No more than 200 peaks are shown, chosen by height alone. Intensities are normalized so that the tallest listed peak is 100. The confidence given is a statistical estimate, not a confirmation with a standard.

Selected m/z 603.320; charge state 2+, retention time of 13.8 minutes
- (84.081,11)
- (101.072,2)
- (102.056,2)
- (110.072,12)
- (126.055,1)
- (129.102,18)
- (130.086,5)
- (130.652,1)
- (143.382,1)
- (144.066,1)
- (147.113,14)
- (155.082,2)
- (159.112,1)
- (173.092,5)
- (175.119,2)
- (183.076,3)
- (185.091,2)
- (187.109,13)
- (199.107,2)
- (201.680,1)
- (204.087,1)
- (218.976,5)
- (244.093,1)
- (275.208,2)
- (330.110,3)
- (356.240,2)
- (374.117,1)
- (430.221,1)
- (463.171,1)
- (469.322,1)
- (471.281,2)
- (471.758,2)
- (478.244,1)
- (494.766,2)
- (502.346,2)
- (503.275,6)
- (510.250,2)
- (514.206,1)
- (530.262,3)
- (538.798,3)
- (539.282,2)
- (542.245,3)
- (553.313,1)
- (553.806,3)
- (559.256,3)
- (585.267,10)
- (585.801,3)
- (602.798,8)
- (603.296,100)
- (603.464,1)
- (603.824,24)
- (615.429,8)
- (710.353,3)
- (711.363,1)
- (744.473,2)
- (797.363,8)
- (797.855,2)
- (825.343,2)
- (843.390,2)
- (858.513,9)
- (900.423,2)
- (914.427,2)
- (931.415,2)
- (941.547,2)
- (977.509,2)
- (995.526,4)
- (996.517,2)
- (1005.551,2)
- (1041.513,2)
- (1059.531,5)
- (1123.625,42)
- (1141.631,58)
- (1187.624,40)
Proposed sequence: EAM(+15.99)NEIRAKK
Match confidence: firm
Also possible: n/a
Formula: C49H88N16O17S | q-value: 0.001 | Observed mass: 1204.625 Da
Peak labels: 147.113: y_1, 275.208: y_2, 502.346: y_4, 615.429: y_5, 744.473: y_6, 858.513: y_7, 1005.551: y_8, 503.275: y_8^2, 538.798: y_9^2, 1059.531: b_9, 530.262: b_9^2, 129.102: y_1-H2O, 130.086: y_1-NH3, 941.547: y_8-CH4SO, 471.281: y_8-CH4SO^2, 494.766: y_8-NH3^2, 183.076: b_2-H2O, 330.110: b_3-H2O, 995.526: b_9-CH4SO, 1041.513: b_9-H2O, 102.056: a_1, 173.092: a_2, 356.240: int RAK, 469.322: int IRAK, 84.081: Imm-K-NH3

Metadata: Material from Homo sapiens was analysed. Tissue or cell lysis in CHAPS buffer, MHC I immunoprecipitation with W6/32 antibody beads, acid elution, C18 stage-tip peptide isolation; nanoLC-MS/MS on Orbitrap (Q Exactive HF / HF-X), positive mode, data-dependent acquisition. The sample: extract: MHC class I immunoprecipitated peptides. The peptides under study were measured in the absence of a protease digestion step.